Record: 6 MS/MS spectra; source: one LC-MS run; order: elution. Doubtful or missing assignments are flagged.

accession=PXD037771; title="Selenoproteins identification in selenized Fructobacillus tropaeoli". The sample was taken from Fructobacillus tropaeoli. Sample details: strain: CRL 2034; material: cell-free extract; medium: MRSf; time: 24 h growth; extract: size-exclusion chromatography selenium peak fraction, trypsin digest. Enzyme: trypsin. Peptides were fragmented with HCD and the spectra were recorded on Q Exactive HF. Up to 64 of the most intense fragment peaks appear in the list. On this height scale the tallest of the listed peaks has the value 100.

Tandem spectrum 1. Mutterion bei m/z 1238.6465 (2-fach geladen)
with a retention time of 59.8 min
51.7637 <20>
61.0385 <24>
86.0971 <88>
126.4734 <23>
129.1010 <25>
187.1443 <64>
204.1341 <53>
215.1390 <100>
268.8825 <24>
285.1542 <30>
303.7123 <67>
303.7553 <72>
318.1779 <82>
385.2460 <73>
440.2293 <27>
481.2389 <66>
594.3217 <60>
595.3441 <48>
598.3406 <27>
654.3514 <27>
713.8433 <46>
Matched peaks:
| m/z | ion |
|---|---|
| 204.1341 | y2 +GK |
| 318.1779 | y3 +N |
| 481.2389 | y4 +Y |
| 594.3217 | y5 +L |
| 215.1390 | b2 +TL |
| 385.2460 | b4 +LG |
| 129.1010 | y1-H2O |
| 595.3441 | b6-NH3 |
| 187.1443 | a2 |
| 285.1542 | int(GLN) |
| 86.0971 | imm L/I |
Suggested sequence: TLLGLNAQNAELGEESQILYNGK via the M+1 peak (highly likely, 85%); alternatively anything else (less likely, 15%)
Chemical formula: C107H175N29O38
Cleavages seen: 6 of 22
Residues whose order the peaks leave open: T1-L2, L3-G4, L5-I18, G22-K23

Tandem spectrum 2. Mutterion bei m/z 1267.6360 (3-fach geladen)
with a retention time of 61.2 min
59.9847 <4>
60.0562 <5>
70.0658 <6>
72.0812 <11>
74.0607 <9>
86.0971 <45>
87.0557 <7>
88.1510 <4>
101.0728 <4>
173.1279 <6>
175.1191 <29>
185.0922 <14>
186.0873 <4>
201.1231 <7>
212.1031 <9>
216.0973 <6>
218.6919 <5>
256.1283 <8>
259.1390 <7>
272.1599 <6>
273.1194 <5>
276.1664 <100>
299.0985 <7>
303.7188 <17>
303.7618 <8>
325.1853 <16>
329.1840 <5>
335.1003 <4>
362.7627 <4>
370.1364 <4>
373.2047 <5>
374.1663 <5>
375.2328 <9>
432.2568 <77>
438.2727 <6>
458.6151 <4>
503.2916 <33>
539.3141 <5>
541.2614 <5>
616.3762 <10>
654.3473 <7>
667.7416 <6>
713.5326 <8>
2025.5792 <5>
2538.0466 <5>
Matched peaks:
| m/z | ion |
|---|---|
| 175.1191 | y1 +R |
| 276.1664 | y2 +T |
| 375.2328 | y3 +V |
| 432.2568 | y4 +G |
| 503.2916 | y5 +A |
| 616.3762 | y6 +L |
| 325.1853 | b3 +LPN |
| 438.2727 | b4 +L |
| 539.3141 | b5 +T |
| 654.3473 | b6 +D |
| 259.1390 | y2-NH3 |
| 173.1279 | int(SI-CO) |
| 186.0873 | int(GQ) |
| 201.1231 | int(SI) |
| 212.1031 | int(PN) |
| 216.0973 | int(TN) |
| 329.1840 | int(NLT) |
| 374.1663 | int(GTTN) |
| 541.2614 | int(PNLTD) |
| 70.0658 | imm P |
| 72.0812 | imm V |
| 74.0607 | imm T |
| 86.0971 | imm L/I |
| 87.0557 | imm N |
Suggested sequence: LPNLTDTQAGQANDSITNAVNSGTTNINAATDLAGVTR via the M+1 peak (more likely than not, 70%); alternatively anything else (less likely, 30%)

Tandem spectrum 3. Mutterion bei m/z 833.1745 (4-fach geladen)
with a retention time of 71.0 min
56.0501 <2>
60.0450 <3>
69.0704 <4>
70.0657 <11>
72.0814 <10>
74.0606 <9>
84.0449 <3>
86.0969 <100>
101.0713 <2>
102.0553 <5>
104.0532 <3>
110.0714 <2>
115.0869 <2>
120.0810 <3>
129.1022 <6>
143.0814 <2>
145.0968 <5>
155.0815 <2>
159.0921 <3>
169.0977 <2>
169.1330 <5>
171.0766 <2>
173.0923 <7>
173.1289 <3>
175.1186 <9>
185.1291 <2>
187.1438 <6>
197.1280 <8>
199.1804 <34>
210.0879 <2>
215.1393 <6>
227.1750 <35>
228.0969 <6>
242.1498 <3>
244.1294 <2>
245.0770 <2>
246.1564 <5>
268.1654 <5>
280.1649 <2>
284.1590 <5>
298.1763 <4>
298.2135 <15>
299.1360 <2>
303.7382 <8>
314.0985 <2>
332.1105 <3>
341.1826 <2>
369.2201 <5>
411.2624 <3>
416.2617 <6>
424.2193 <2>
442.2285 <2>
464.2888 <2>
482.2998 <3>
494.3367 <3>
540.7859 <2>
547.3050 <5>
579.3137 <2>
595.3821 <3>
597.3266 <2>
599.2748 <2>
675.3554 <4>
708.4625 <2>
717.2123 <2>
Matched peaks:
| m/z | ion |
|---|---|
| 175.1186 | y1 +R |
| 246.1564 | y2 +A |
| 416.2617 | y4 +GI |
| 547.3050 | y5 +M |
| 675.3554 | y6 +Q |
| 227.1750 | b2 +II |
| 298.2135 | b3 +A |
| 494.3367 | b5 +PV |
| 595.3821 | b6 +T |
| 708.4625 | b7 +L |
| 199.1804 | a2 |
| 115.0869 | int(AA-CO) |
| 143.0814 | int(AA) |
| 145.0968 | int(TA-CO) |
| 155.0815 | int(TA-H2O) |
| 169.0977 | int(AP) |
| 169.1330 | int(PV-CO) |
| 173.0923 | int(TA) |
| 185.1291 | int(IA) |
| 187.1438 | int(TL-CO) |
| 197.1280 | int(PV) |
| 215.1393 | int(TL) |
| 242.1498 | int(GIA) |
| 244.1294 | int(TAA) |
| 245.0770 | int(DE) |
| 268.1654 | int(APV) |
| 280.1649 | int(PVT-H2O) |
| 298.1763 | int(PVT) |
| 314.0985 | int(DES-H2O) |
| 332.1105 | int(DES) |
| 411.2624 | int(PVTL) |
| 482.2998 | int(PVTLA) |
| 597.3266 | int(PVTLAD) |
| 60.0450 | imm S |
| 70.0657 | imm P |
| 72.0814 | imm V |
| 74.0606 | imm T |
| 84.0449 | imm E-H2O |
| 86.0969 | imm L/I |
| 101.0713 | imm Q |
| 102.0553 | imm E |
| 104.0532 | imm M |
| 110.0714 | imm H |
| 120.0810 | imm F |
Suggested sequence: IIAPVTLADESITAAGSTITDDVDFHQMGIAR via the M+1 peak (highly likely, 90%)
Chemical formula: C144H234N38O50S
Cleavages seen: 10 of 31
Residues whose order the peaks leave open: P4-V5, A8-H26, G29-I30

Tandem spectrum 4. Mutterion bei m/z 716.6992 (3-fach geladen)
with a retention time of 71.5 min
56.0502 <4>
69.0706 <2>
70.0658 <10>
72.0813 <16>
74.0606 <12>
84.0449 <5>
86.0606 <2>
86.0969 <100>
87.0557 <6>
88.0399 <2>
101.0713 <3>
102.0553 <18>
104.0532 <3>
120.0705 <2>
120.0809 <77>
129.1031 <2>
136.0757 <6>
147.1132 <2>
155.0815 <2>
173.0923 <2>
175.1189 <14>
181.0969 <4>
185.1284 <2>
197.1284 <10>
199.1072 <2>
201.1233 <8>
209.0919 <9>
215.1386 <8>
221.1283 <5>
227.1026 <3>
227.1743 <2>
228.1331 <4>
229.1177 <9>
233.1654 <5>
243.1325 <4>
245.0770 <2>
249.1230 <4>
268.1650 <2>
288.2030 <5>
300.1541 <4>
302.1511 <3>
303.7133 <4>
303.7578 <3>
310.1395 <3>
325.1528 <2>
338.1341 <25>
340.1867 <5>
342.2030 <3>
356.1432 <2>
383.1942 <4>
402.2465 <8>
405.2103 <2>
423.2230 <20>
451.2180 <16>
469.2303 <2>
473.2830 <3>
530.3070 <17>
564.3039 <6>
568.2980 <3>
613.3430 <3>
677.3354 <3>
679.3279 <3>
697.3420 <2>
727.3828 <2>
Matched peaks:
| m/z | ion |
|---|---|
| 175.1189 | y1 +R |
| 288.2030 | y2 +I |
| 402.2465 | y3 +N |
| 473.2830 | y4 +A |
| 530.3070 | y5 +G |
| 677.3354 | y6 +M(ox) |
| 227.1026 | b2 +EP |
| 356.1432 | b3 +E |
| 469.2303 | b4 +I |
| 697.3420 | b6 +ID |
| 613.3430 | y6-CH4SO |
| 727.3828 | y7-CH4SO |
| 209.0919 | b2-H2O |
| 338.1341 | b3-H2O |
| 451.2180 | b4-H2O |
| 564.3039 | b5-H2O |
| 679.3279 | b6-H2O |
| 102.0553 | a1 |
| 199.1072 | a2 |
| 155.0815 | int(AT-H2O) |
| 173.0923 | int(AT) |
| 185.1284 | int(IA) |
| 201.1233 | int(ID-CO) |
| 215.1386 | int(EI-CO) |
| 221.1283 | int(TF-CO) |
| 227.1743 | int(II) |
| 228.1331 | int(LN) |
| 229.1177 | int(ID) |
| 243.1325 | int(EI) |
| 249.1230 | int(TF) |
| 300.1541 | int(DIA) |
| 340.1867 | int(PEI) |
| 342.2030 | int(IID) |
| 568.2980 | int(PEIID) |
| 70.0658 | imm P |
| 74.0606 | imm T |
| 84.0449 | imm E-H2O |
| 86.0969 | imm L/I |
| 87.0557 | imm N |
| 88.0399 | imm D |
| 104.0532 | imm M |
| 120.0809 | imm F |
Suggested sequence: EPEIIDIATFLNNM(ox)GANIR via the M+1 peak (almost certain, 98%)
Chemical formula: C93H151N25O31S
Cleavages seen: 10 of 18
Residues whose order the peaks leave open: E1-P2, I5-D6, I7-N13

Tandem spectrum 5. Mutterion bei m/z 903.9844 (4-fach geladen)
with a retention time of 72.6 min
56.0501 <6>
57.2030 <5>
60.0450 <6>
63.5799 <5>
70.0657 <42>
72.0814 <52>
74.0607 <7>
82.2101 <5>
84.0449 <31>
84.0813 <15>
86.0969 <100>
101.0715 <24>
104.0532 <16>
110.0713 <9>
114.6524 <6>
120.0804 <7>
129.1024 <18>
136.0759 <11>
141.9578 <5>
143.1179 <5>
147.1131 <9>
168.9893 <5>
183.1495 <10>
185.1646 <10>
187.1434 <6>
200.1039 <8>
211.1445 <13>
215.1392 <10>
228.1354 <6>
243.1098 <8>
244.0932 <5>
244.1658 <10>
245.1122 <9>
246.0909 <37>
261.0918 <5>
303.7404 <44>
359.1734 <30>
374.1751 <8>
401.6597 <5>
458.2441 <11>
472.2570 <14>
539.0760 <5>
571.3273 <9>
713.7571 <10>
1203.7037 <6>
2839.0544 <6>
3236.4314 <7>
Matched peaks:
| m/z | ion |
|---|---|
| 147.1131 | y1 +K |
| 74.0607 | y1 2+ |
| 244.1658 | y2 +P |
| 246.0909 | b2 +MN |
| 359.1734 | b3 +I |
| 472.2570 | b4 +L |
| 571.3273 | b5 +V |
| 129.1024 | y1-H2O |
| 183.1495 | int(PL-CO) |
| 211.1445 | int(PL) |
| 228.1354 | int(NI) |
| 243.1098 | int(NQ) |
| 244.0932 | int(QD) |
| 60.0450 | imm S |
| 70.0657 | imm P |
| 72.0814 | imm V |
| 84.0449 | imm Q-NH3 |
| 84.0813 | imm K-NH3 |
| 86.0969 | imm L/I |
| 101.0715 | imm Q |
| 104.0532 | imm M |
| 120.0804 | imm F |
Suggested sequence: MNILVIDTSNQPLLVGLGQDGQLLDTFQTDKPK via the M+1 peak (about even, 55%); alternatively anything else (about even, 45%)

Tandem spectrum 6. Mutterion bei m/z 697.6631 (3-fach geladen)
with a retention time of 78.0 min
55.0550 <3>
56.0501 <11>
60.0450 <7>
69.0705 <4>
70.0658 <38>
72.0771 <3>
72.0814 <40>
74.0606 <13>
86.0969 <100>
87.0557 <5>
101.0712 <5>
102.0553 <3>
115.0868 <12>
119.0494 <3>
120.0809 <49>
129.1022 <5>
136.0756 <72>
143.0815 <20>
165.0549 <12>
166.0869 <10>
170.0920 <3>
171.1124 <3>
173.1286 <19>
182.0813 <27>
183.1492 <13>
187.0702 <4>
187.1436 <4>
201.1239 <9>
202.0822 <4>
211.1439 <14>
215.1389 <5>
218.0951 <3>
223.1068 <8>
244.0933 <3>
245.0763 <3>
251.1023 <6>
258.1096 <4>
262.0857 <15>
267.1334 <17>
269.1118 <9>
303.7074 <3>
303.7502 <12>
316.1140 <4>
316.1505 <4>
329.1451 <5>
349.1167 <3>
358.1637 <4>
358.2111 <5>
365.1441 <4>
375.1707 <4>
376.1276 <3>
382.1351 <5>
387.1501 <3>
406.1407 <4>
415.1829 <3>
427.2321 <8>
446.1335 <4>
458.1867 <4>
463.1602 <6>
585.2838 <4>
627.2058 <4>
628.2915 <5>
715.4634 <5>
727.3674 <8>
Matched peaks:
| m/z | ion |
|---|---|
| 182.0813 | y1 +Y |
| 269.1118 | y2 +S |
| 143.0815 | b2 +AA |
| 329.1451 | b4 +AD |
| 458.1867 | b5 +E |
| 628.2915 | b7 +LG |
| 727.3674 | b8 +V |
| 251.1023 | y2-H2O |
| 365.1441 | y3-H2O |
| 627.2058 | y6-NH3 |
| 115.0868 | a2 |
| 171.1124 | int(LG) |
| 183.1492 | int(PL-CO) |
| 187.0702 | int(AD) |
| 202.0822 | int(NS) |
| 211.1439 | int(PL) |
| 245.0763 | int(DE) |
| 258.1096 | int(AAD) |
| 262.0857 | int(M(ox)N) |
| 316.1140 | int(ADE) |
| 349.1167 | int(M(ox)NS) |
| 358.2111 | int(PLF) |
| 375.1707 | int(IGGM(ox)) |
| 376.1276 | int(GGM(ox)N) |
| 387.1501 | int(AADE) |
| 406.1407 | int(GM(ox)NS) |
| 415.1829 | int(DELG) |
| 60.0450 | imm S |
| 70.0658 | imm P |
| 72.0814 | imm V |
| 86.0969 | imm L/I |
| 87.0557 | imm N |
| 102.0553 | imm E |
| 120.0809 | imm F |
| 136.0756 | imm Y |
Suggested sequence: AAADELGVPLFSYIGGM(ox)NSY (more likely than not, 65%); alternatively anything else (less likely, 35%)